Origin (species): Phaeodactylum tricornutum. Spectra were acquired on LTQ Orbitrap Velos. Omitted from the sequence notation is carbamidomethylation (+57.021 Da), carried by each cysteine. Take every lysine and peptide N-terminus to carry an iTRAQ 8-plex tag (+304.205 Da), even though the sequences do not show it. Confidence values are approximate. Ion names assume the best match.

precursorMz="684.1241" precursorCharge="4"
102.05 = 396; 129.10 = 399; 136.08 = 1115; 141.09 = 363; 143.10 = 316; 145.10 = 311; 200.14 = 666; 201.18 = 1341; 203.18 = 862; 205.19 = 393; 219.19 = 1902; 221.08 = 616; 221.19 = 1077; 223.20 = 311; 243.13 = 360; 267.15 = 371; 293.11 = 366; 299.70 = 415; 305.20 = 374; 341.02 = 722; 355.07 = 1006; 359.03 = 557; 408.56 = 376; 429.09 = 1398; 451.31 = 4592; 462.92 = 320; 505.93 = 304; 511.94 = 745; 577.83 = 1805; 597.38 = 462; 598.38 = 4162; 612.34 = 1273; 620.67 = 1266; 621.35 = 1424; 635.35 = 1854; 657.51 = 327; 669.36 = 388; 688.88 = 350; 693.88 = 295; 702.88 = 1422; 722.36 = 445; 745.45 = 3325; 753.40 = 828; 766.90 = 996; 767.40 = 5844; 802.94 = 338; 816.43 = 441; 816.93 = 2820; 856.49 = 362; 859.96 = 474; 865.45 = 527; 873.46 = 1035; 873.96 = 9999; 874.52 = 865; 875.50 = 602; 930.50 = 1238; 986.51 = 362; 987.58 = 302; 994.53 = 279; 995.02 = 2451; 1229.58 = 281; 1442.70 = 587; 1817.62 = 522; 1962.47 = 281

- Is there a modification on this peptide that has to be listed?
  No modifications to list.

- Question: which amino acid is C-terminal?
  Lysine, written K.

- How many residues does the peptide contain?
  Number of residues: 16.

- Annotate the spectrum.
  451.31  y(1) +K
598.38  y(2) +F
299.70  y(2)++
745.45  y(3) +F
987.58  y(5) +IE
722.36  b(5)
577.83  b(6)++ +K
621.35  b(7)++ +S
702.88  b(8)++ +Y
767.40  b(9)++ +E
816.93  b(10)++ +V
873.96  b(11)++ +N
930.50  b(12)++ +I
995.02  b(13)++ +E
856.49  y(4)-H2O
612.34  b(7)-H2O++
693.88  b(8)-H2O++
986.51  b(13)-NH3++
243.13  IE internal
293.11  YE internal
102.05  imm. E
136.08  imm. Y

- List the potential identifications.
  1. GTSGDKSYEVNIEFFK 99%

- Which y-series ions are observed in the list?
  y1, y2, y3 and y5.

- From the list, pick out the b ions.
  b5, b6, b7, b8, b9, b10, b11, b12 and b13.

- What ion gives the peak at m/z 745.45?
  m/z 745.45 is y(3): the last 3 residues (FFK), charge 1+.